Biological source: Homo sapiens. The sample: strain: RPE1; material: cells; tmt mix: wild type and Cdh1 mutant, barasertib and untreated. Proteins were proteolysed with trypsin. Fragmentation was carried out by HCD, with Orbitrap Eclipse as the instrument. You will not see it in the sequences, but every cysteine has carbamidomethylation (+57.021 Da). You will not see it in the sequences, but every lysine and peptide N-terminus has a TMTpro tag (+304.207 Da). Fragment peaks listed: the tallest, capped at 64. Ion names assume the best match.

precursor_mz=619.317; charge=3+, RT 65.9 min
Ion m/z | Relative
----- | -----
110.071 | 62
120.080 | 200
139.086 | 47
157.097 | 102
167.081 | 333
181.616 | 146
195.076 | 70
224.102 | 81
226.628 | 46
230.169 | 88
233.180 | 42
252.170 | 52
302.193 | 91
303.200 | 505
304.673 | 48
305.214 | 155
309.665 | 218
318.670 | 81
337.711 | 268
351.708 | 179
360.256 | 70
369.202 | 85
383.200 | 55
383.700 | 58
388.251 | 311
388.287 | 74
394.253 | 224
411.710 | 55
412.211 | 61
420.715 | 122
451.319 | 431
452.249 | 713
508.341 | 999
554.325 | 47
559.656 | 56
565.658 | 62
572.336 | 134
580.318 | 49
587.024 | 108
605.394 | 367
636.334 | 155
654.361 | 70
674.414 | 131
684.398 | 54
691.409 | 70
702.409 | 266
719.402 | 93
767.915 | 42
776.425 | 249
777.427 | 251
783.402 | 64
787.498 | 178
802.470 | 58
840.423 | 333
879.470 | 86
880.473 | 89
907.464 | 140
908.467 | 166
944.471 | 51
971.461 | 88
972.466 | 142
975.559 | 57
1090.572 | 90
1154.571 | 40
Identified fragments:
y1	451.319
y2	508.341
y3	605.394
y3++	303.200
b1	452.249
b3	636.334
b4	783.402
b5	840.423
b6	971.461
y4-H3PO4	674.414
y4-H3PO4++	337.711
y5-H3PO4	787.498
y5-H3PO4++	394.253
y7-H3PO4	975.559
b3-CH4SO	572.336
b4-CH4SO	719.402
b5-CH4SO	776.425
b6-CH4SO	907.464
F immonium	120.080
tag ion	305.214
b5-CH4SO 13C	777.427
Best hit: M[+15.9949]PSFGMLS[+79.9663]PGK
Conf.: very high, 99%
Mods: oxidation on M1 and phosphorylation on S8; Calculated mass: 1854.9270 Da; Share of listed intensity explained: 58%; Bonds covered: 8 of 10; Protein's organism: Homo sapiens; Stretches of unproven order: P2-S3, L7-S8